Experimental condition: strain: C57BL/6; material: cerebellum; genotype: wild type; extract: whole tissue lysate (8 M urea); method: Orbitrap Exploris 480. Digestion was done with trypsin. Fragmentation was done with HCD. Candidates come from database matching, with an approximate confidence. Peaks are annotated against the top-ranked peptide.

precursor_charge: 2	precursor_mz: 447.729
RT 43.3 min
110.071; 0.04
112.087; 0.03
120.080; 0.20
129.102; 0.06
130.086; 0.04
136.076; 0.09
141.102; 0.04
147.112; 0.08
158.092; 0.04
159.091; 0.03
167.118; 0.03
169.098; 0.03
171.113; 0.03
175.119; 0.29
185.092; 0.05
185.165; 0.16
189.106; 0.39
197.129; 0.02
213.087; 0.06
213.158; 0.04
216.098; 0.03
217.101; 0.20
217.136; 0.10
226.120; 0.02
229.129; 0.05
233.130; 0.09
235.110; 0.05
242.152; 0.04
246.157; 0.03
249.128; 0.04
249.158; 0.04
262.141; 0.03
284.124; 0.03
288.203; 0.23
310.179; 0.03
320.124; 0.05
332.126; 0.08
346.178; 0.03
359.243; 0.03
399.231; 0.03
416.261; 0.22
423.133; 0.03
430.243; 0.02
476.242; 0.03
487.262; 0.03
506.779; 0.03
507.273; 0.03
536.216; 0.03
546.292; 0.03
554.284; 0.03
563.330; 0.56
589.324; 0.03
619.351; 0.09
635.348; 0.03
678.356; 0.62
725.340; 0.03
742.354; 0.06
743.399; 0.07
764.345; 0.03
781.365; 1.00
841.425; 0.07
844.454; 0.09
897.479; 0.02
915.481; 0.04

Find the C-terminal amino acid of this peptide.
That is arginine (R).

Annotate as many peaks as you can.
175.119 (y1+ +R), 246.157 (y2+ +A), 359.243 (y3+ +L), 416.261 (y4+ +G), 563.330 (y5+ +F), 332.126 (b3+ +M[Oxidation]PS), 536.216 (b5+ +FG), 158.092 (y1-NH3+), 229.129 (y2-NH3+), 399.231 (y4-NH3+), 217.101 (a2+), 242.152 (int GLA), 112.087 (R-NH3 immonium), 120.080 (F immonium)

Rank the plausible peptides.
M[Oxidation]PSFGLAR
Est. probability: 0.98
Also possible: nothing close

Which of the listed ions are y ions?
y1, y2, y3, y4 and y5.

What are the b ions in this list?
b3 and b5.

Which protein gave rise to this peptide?
Periaxin (PRX, Q9BXM0, Homo sapiens), residues 1063 to 1070.